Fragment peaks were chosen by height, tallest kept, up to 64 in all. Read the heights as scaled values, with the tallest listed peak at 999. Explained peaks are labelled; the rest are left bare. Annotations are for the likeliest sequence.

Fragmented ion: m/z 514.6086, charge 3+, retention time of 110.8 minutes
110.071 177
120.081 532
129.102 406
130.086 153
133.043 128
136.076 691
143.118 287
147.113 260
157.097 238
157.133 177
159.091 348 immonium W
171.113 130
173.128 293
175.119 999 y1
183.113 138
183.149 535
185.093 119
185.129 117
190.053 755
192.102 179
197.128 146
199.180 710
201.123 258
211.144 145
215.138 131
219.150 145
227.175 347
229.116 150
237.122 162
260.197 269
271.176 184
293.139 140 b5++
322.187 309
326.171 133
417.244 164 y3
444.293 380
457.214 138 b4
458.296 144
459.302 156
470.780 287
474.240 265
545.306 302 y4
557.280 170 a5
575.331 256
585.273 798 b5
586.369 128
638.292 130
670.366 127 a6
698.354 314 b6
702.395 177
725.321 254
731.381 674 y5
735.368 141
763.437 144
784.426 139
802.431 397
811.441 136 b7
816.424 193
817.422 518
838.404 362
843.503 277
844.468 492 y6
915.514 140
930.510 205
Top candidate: REGNQILWQLER (confidence 0.99)
Modified residues: none | Calculated mass: 1540.8110 Da | Precursor mass error: -4.6 ppm | Matched intensity: 27% | Order not fixed by the main ion series: R1-N4, L10-E11

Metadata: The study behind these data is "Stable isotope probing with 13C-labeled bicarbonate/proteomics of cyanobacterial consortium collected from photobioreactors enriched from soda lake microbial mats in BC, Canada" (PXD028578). The sample: organism: cyanobacterial consortium (Candidatus Phormidium alkaliphilum with heterotrophic bacteria); material: cell pellet; treatment: 13C-bicarbonate (2% 13C); setting: stirred photobioreactor, 16:8 h light:dark. Proteins were proteolysed with trypsin. Which instrument and fragmentation? Q Exactive and HCD.